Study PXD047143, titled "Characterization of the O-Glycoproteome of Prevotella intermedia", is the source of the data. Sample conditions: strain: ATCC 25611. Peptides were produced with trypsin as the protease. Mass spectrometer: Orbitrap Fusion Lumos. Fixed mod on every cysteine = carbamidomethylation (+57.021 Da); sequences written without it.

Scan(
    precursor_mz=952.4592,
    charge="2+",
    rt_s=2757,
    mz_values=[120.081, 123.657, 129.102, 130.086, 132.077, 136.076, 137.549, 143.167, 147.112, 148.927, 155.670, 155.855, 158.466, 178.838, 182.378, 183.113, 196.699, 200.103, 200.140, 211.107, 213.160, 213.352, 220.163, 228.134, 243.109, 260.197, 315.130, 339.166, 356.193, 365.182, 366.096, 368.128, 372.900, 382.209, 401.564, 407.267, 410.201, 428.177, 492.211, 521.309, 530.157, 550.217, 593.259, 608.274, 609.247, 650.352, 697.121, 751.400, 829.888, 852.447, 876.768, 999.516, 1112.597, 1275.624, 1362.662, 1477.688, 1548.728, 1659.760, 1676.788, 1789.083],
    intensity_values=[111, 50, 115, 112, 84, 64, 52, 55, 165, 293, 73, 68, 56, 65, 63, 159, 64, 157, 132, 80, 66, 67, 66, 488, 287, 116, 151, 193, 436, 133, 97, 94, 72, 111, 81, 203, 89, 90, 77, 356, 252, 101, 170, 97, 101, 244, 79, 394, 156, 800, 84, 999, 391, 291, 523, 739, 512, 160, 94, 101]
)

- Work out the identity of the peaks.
  y1 at 147.112, y2 at 260.197, y3 at 407.267, y4 at 521.309, y5 at 650.352, y6 at 751.400, y7 at 852.447, y8 at 999.516, y9 at 1112.597, y10 at 1275.624, y11 at 1362.662, y12 at 1477.688, y13 at 1548.728, y14 at 1676.788, b2 at 228.134, b3 at 356.193, y1-H2O at 129.102, y1-NH3 at 130.086, y14-NH3 at 1659.760, y14-H2O²⁺ at 829.888, b2-NH3 at 211.107, b3-NH3 at 339.166, b4-NH3 at 410.201, a2 at 200.140, internal QA at 200.103, internal NQ at 243.109, internal QAD at 315.130, internal DSM[Dioxidation] at 366.096, internal TENF at 492.211, immonium F at 120.081

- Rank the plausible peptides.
  LNQADSM[Dioxidation]IFTTENFLK
Probability: 90%

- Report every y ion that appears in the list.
  y1, y2, y3, y4, y5, y6, y7, y8, y9, y10, y11, y12, y13 and y14.